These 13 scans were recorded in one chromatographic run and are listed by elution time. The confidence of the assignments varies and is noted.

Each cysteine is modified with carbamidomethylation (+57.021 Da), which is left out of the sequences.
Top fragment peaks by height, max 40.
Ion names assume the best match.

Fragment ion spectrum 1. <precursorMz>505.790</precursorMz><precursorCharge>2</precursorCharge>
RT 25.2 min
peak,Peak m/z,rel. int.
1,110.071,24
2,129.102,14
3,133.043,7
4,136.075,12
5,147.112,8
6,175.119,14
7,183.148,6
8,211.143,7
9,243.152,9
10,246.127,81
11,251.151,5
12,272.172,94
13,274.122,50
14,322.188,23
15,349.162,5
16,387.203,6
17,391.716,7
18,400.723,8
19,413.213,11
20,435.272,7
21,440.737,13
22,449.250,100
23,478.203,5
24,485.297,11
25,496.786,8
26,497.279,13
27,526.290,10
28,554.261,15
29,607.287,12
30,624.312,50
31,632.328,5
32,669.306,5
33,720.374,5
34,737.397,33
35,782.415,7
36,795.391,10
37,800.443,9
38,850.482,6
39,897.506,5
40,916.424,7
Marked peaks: 449.250 [y8++] | 272.172 [y2] | 175.119 [y1] | 440.737 [y8-NH3++] | 497.279 [p-NH3++] | 485.297 [y4] | 526.290 [b5] | 800.443 [y7] | 243.152 [y4++] | 496.786 [p-H2O++] | 400.723 [y7++] | 391.716 [y7-H2O++] | 211.143 [b2] | 782.415 [y7-H2O] | 183.148 [a2] | 897.506 [y8]
Peptide: IPTVDGRPR, probability 98%
Modified residues: none
Matched intensity: 44%
Backbone bonds with an ion: 5 of 8
Measured neutral mass: 1009.565 Da
Residues the ladder does not order: T3-D5, G6-R7

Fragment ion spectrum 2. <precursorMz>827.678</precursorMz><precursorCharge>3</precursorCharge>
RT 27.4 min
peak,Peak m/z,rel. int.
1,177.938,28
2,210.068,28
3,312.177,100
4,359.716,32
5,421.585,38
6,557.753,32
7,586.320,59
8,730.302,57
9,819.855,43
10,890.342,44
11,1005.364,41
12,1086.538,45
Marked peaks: 312.177 [y2] | 730.302 [y6] | 890.342 [y7] | 1005.364 [y8]
Peptide: DKTLYHPVSGSCMDCSESDHR, probability 60%
Measured neutral mass: 2480.012 Da

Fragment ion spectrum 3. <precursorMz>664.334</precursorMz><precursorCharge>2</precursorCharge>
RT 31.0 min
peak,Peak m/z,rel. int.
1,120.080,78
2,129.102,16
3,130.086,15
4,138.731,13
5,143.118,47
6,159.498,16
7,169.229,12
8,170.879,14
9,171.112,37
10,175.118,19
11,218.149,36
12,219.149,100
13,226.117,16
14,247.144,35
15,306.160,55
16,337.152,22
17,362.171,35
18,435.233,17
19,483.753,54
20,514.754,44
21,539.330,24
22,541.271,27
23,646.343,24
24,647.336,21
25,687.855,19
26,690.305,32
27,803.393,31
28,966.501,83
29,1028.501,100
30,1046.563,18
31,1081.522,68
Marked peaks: 219.149 [a2] | 966.501 [y9] | 120.080 [immonium F] | 1081.522 [y10] | 483.753 [y9++] | 218.149 [y2] | 247.144 [b2] | 362.171 [b3] | 541.271 [y10++] | 539.330 [y5] | 129.102 [y1-H2O] | 130.086 [y1-NH3]
Peptide: FVDPSQDHALAK, probability 90%
Modified residues: none
Matched intensity: 51%
Backbone bonds with an ion: 4 of 11
Measured neutral mass: 1326.653 Da
Residues the ladder does not order: F1-V2, P4-D7, H8-L10, A11-K12

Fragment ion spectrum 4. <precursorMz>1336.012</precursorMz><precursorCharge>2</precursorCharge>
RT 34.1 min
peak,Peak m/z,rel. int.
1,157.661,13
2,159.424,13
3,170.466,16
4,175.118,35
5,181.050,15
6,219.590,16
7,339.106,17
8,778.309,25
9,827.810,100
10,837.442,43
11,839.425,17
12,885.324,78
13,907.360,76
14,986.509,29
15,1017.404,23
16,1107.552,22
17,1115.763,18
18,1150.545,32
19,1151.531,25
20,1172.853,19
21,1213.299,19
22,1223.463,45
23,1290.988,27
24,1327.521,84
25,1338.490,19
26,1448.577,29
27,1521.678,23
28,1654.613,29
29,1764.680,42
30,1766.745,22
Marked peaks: 827.810 [y13++] | 1327.521 [p-NH3++] | 885.324 [y14++] | 907.360 [y7] | 1223.463 [y10] | 1764.680 [b15] | 175.118 [y1] | 1654.613 [y13] | 1448.577 [b12] | 778.309 [y6] | 1017.404 [b9] | 1338.490 [y11]
Peptide: WAVCNGVDDCRDNSDEQGCEER, probability 90%
Modified residues: only the fixed ones
Matched intensity: 60%
Backbone bonds with an ion: 7 of 21
Measured neutral mass: 2670.009 Da
Residues the ladder does not order: W1-D8, C10-R11, N13-D15, Q17-E21

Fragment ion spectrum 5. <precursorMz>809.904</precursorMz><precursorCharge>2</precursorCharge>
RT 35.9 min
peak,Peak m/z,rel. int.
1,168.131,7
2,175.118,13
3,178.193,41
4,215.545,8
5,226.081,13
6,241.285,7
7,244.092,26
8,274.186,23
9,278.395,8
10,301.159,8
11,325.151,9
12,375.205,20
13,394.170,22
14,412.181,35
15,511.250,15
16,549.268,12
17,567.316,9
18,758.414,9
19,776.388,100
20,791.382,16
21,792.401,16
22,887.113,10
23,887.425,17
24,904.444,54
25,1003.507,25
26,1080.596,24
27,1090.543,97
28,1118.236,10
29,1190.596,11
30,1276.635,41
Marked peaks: 776.388 [y8] | 1090.543 [y11] | 904.444 [y9] | 1276.635 [y13] | 412.181 [b4-H2O] | 244.092 [b2] | 1003.507 [y10] | 887.425 [y9-NH3] | 511.250 [b5-H2O] | 175.118 [y1] | 226.081 [b2-H2O] | 325.151 [b3-H2O]
Peptide: ENVSVSVQPGSSSVSR, probability 90%
Modified residues: none
Matched intensity: 63%
Backbone bonds with an ion: 7 of 15
Measured neutral mass: 1617.793 Da
Residues the ladder does not order: E1-N2, S4-V5, P9-S15

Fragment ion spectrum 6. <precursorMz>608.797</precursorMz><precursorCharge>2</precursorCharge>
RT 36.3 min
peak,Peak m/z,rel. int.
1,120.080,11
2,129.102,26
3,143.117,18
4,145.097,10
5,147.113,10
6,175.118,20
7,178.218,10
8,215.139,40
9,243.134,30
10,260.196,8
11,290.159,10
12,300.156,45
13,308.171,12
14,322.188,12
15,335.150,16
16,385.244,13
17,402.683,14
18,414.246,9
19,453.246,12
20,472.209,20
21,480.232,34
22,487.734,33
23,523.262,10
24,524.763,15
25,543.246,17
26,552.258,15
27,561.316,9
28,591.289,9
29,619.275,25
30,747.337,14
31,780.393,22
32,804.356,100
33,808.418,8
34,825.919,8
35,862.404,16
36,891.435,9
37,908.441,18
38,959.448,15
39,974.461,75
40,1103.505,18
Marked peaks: 804.356 [y6] | 974.461 [y8] | 300.156 [b3] | 215.139 [a2] | 487.734 [y8++] | 243.134 [b2] | 619.275 [y4] | 472.209 [y3] | 175.118 [y1] | 1103.505 [y9] | 543.246 [y9-H2O++] | 335.150 [y2] | 552.258 [y9++] | 402.683 [y6++] | 747.337 [y5] | 120.080 [immonium F]
Peptide: LEGIGQFHCR, probability 99%
Modified residues: only the fixed ones
Matched intensity: 60%
Backbone bonds with an ion: 9 of 9
Measured neutral mass: 1215.579 Da
Residues the ladder does not order: none

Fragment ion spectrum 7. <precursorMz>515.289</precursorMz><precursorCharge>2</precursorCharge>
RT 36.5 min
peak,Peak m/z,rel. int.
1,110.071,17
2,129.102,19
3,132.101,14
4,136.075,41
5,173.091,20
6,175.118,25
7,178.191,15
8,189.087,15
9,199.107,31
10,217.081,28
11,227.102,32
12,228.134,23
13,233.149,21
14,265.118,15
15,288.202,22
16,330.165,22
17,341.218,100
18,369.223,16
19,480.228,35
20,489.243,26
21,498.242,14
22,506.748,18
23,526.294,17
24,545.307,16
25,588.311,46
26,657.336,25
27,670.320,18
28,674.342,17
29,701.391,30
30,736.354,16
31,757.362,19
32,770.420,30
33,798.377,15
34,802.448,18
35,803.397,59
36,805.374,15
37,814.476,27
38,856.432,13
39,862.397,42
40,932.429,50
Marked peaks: 341.218 [y3] | 136.075 [immonium Y] | 228.134 [b2] | 129.102 [y1-H2O] | 802.448 [y7]
Peptide: LNANYIPPK, probability 90%
Modified residues: none
Matched intensity: 19%
Backbone bonds with an ion: 2 of 8
Measured neutral mass: 1028.563 Da
Residues the ladder does not order: L1-N2, A3-I6, P7-K9

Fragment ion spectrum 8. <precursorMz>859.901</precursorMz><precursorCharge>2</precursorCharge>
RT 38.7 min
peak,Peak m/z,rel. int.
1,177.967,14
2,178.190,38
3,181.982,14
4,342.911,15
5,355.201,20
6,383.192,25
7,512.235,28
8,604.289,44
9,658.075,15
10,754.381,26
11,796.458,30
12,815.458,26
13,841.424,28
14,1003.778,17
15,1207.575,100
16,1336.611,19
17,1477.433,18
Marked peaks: 1207.575 [y13] | 604.289 [y13++] | 512.235 [b5] | 841.424 [y9] | 754.381 [y8] | 383.192 [b4] | 355.201 [a4] | 1336.611 [y14]
Peptide: DPGLEPGPDSPGGSSPPR, probability 60%
Measured neutral mass: 1717.787 Da

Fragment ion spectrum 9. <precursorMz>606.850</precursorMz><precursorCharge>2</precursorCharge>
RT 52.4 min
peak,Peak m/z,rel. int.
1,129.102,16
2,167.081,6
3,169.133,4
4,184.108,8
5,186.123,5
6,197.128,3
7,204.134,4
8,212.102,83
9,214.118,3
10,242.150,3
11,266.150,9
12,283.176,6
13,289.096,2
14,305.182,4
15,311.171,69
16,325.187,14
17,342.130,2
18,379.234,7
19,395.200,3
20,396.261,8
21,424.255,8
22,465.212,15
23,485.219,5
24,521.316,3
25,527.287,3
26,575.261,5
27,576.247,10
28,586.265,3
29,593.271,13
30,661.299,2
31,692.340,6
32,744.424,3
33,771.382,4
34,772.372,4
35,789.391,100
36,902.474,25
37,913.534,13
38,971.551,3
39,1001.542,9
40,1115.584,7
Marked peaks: 129.102 [y1-H2O] | 242.150 [b2] | 971.551 [y9] | 744.424 [y7]
Peptide: LQQVAALVENK, probability 60%
Measured neutral mass: 1211.685 Da

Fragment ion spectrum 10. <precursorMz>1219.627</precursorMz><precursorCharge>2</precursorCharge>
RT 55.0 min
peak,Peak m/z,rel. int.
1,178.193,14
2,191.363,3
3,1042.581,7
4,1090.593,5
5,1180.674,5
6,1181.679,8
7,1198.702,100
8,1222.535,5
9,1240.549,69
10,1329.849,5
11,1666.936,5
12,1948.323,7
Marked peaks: 1198.702 [y10] | 1240.549 [b12] | 1181.679 [y10-NH3] | 1222.535 [b12-H2O] | 1180.674 [y10-H2O]
Peptide: VSEHSGGRDLDSLHRFVLSQAK, probability 55%
Measured neutral mass: 2437.239 Da

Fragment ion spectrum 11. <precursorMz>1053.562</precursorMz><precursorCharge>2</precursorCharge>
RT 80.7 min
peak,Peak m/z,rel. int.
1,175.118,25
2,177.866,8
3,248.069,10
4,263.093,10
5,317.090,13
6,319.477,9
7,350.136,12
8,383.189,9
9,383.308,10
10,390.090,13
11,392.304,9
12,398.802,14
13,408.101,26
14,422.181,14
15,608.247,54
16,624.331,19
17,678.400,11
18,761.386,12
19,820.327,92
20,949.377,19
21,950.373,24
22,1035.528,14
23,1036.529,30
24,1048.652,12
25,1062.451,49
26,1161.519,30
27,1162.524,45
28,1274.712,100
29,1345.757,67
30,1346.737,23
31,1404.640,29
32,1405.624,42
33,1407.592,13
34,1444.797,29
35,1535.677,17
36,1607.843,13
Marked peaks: 1274.712 [y10] | 1345.757 [y11] | 1444.797 [y12] | 175.118 [y1] | 761.386 [b7] | 350.136 [int GEY] | 678.400 [y5]
Peptide: LAQGEYVAPEKIENIYIR, probability 90%
Modified residues: none
Matched intensity: 28%
Backbone bonds with an ion: 5 of 17
Measured neutral mass: 2105.109 Da
Residues the ladder does not order: L1-Y6, P9-E13, N14-I17

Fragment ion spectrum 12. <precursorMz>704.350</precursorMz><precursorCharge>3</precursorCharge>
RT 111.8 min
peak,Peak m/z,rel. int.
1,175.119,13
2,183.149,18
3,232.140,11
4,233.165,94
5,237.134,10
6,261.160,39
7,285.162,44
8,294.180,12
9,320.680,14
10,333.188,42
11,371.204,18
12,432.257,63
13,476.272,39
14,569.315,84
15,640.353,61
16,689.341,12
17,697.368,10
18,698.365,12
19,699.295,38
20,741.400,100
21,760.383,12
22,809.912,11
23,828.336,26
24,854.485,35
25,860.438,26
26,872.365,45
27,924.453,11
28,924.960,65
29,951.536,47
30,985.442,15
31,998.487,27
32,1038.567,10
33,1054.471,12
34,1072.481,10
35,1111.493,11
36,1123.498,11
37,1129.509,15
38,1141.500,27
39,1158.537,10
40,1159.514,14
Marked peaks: none
Peptide: no confident match
Measured neutral mass: 2110.028 Da

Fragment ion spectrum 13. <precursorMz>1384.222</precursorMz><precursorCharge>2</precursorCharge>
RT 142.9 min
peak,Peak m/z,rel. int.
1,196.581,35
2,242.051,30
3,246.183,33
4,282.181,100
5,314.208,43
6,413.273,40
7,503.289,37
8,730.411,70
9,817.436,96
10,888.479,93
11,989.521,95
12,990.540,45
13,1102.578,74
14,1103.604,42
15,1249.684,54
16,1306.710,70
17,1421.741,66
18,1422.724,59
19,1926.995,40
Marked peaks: 282.181 [b3-H2O] | 817.436 [y7] | 989.521 [y9] | 888.479 [y8] | 730.411 [y6] | 1306.710 [y12] | 1421.741 [y13] | 1249.684 [y11] | 314.208 [int SLL] | 413.273 [b4] | 503.289 [y4] | 246.183 [y2]
Peptide: VSLLLTNTFDLEDGFLTASNLEQVK, probability 90%
Modified residues: none
Matched intensity: 71%
Backbone bonds with an ion: 10 of 24
Measured neutral mass: 2766.429 Da
Residues the ladder does not order: V1-L4, L5-E12, F15-L16, N20-L21, E22-Q23, V24-K25

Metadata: Sample: Homo sapiens. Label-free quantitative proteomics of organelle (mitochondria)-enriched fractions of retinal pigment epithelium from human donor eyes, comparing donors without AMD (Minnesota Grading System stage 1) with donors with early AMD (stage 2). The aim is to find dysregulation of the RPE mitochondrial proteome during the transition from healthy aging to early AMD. Sample conditions: material: retinal pigment epithelium, organelle-enriched fraction; clinical group: no AMD (Minnesota Grading System stage 1). Enzyme: trypsin. Instrument for these spectra: Orbitrap Fusion Lumos.